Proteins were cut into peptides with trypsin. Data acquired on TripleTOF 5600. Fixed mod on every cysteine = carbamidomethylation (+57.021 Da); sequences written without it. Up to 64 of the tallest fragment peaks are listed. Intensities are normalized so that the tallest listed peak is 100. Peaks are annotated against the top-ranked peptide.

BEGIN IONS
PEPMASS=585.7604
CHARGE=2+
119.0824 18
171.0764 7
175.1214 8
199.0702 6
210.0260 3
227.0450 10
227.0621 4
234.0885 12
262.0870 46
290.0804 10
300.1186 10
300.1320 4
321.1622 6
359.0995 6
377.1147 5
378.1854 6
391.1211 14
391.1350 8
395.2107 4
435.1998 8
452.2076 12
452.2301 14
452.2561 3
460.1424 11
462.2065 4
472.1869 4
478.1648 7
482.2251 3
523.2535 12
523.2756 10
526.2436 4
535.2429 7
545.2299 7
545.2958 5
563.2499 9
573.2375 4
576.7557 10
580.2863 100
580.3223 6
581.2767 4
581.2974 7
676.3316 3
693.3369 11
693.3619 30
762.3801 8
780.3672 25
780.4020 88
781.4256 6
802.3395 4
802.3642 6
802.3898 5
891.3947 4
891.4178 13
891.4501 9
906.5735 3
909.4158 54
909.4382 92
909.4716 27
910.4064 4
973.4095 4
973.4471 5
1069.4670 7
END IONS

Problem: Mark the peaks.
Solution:
- y1, 175.1214
- y3, 395.2107
- y4, 452.2301
- y5, 523.2535
- y6, 580.2863
- y7, 693.3619
- y8, 780.4020
- y9, 909.4382
- y10, 1069.4670
- y10^2, 535.2429
- b2, 262.0870
- b3, 391.1350
- b4, 478.1648
- y2-NH3, 321.1622
- y3-NH3, 378.1854
- y4-NH3, 435.1998
- y6-NH3, 563.2499
- y7-NH3, 676.3316
- y8-H2O, 762.3801
- y9-H2O, 891.4178
- y10-H2O^2, 526.2436
- b4-H2O, 460.1424
- b5-H2O, 573.2375
- a2, 234.0885
- p-H2O^2, 576.7557
- int(CE), 290.0804
- int(CES), 377.1147

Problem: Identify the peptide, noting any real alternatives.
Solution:
  TCESLGAGGYR, probability 99%

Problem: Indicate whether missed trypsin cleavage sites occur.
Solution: No, none.